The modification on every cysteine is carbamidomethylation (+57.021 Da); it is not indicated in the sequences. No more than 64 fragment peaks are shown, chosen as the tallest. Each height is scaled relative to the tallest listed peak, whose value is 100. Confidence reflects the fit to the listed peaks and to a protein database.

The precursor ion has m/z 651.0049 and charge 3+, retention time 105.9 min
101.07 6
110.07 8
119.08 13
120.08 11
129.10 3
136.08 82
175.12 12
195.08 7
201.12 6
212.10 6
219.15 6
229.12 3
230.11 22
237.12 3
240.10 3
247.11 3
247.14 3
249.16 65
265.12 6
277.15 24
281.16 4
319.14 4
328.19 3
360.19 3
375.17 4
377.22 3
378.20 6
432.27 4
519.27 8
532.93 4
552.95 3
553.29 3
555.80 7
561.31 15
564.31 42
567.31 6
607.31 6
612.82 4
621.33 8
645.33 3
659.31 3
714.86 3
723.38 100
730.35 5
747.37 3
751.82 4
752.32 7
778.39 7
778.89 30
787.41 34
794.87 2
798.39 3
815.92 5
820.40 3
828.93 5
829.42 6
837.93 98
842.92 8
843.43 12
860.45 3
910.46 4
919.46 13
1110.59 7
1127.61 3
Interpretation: LYTQFGNPGLLADETRR
Estimated probability: 99%
Other candidates: none in contention
PTMs: none; Elemental formula: C86H135N25O27; Precursor error: -1.6 ppm; Bonds covered: 11 of 16; Measured neutral mass: 1949.993 Da; Order taken from the database: F5-G6, P8-L10, A12-D13, T15-R16
Fragment annotation: 101.07 -> Imm-Q, 120.08 -> Imm-F, 136.08 -> Imm-Y, 175.12 -> y(1)+, 212.10 -> int. NP, 230.11 -> int. TQ, 237.12 -> int. YT-CO, 247.11 -> int. YT-H2O, 249.16 -> a(2)+, 265.12 -> int. YT, 277.15 -> b(2)+, 281.16 -> y(4)++, 319.14 -> int. FGN, 360.19 -> b(3)-H2O+, 378.20 -> b(3)+, 432.27 -> y(3)+, 555.80 -> y(10)-NH3++, 561.31 -> y(4)+, 564.31 -> y(10)++, 567.31 -> int. PGLLAD, 612.82 -> y(11)-NH3++, 621.33 -> y(11)++, 645.33 -> precursor-NH3+++, 659.31 -> y(5)-NH3+, 714.86 -> y(13)-NH3++, 723.38 -> y(13)++, 730.35 -> y(6)-NH3+, 747.37 -> y(6)+, 778.39 -> y(14)-H2O++, 778.89 -> y(14)-NH3++, 787.41 -> y(14)++, 828.93 -> y(15)-H2O++, 829.42 -> y(15)-NH3++, 837.93 -> y(15)++, 843.43 -> y(7)-NH3+, 860.45 -> y(7)+, 910.46 -> y(16)-H2O++, 919.46 -> y(16)++, 1110.59 -> y(10)-NH3+, 1127.61 -> y(10)+

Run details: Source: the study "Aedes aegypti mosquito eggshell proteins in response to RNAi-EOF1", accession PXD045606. Sample origin: Aedes aegypti aegypti. Proteins were cut into peptides with trypsin. Mass spectrometer: Q Exactive Plus.